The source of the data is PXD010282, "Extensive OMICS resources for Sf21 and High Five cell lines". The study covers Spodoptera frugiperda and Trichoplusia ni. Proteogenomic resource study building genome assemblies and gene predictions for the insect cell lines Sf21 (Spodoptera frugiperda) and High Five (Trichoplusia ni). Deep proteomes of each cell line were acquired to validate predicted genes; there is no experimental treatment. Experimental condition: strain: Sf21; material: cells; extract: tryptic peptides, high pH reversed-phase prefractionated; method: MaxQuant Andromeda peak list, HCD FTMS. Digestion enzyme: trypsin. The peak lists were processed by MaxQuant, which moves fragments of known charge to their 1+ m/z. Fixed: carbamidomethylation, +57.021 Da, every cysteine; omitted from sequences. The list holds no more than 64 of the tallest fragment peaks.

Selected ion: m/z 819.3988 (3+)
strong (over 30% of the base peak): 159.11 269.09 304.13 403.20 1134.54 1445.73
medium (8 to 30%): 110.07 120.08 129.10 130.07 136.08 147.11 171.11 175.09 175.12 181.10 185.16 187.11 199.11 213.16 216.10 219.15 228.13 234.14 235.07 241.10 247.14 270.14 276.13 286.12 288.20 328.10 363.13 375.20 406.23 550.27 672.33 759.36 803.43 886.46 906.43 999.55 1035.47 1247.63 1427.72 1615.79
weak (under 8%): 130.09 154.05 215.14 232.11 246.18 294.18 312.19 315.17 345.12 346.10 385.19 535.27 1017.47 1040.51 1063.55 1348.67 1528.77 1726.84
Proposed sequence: TW[Oxidation]VFVQSM[Oxidation]PTIVEFSHETASK
Probability: 75%
Assignments:
imm. H 110.07
imm. F 120.08
y1-H2O 129.10
y1-NH3 130.09
y1 147.11
internal PT-CO 171.11
internal PT-H2O 181.10
internal IV-CO 185.16
internal PT 199.11
internal IV 213.16
internal TI 215.14
internal QS 216.10
internal VF-CO 219.15
internal VQ 228.13
y2 234.14
internal SM[Oxidation] 235.07
internal VF 247.14
a2 276.13
b2-H2O 286.12
internal PTI-H2O 294.18
b2 304.13
internal PTI 312.19
internal VQS 315.17
internal QSM[Oxidation]-H2O 345.12
internal QSM[Oxidation] 363.13
a3 375.20
b3-H2O 385.19
b3 403.20
y4 406.23
y5 535.27
b4 550.27
y6 672.33
y7 759.36
y8 906.43
y9-H2O 1017.47
y9 1035.47
y10 1134.54
y11 1247.63
y12 1348.67
y13-H2O 1427.72
y13 1445.73
y14-CH4SO 1528.77
y15-CH4SO 1615.79